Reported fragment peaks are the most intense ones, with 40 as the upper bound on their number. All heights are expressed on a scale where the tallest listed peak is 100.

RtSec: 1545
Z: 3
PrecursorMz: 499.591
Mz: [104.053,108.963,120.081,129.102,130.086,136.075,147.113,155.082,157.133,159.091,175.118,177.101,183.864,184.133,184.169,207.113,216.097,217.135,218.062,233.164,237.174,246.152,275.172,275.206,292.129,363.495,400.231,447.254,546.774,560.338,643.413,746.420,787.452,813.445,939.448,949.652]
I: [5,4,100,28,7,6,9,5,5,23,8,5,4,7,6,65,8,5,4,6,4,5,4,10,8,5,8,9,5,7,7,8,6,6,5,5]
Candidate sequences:
1) SGFLSQMWIGDKK (prob. 99%)
Mods: none | Share of listed intensity explained: 55% | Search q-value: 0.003 | Precursor neutral mass: 1495.751 Da | Cleavage: one end was not made by the enzyme
Peak labels: 147.113 is y_1 | 275.206 is y_2 | 447.254 is y_4 | 560.338 is y_5 | 746.420 is y_6 | 546.774 is y_9^2+ | 292.129 is b_3 | 129.102 is y_1-18 | 130.086 is y_1-17 | 216.097 is SQ internal | 104.053 is immonium M | 120.081 is immonium F | 159.091 is immonium W

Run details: Protein digestion was performed with trypsin. The technique used to fragment the peptides was HCD.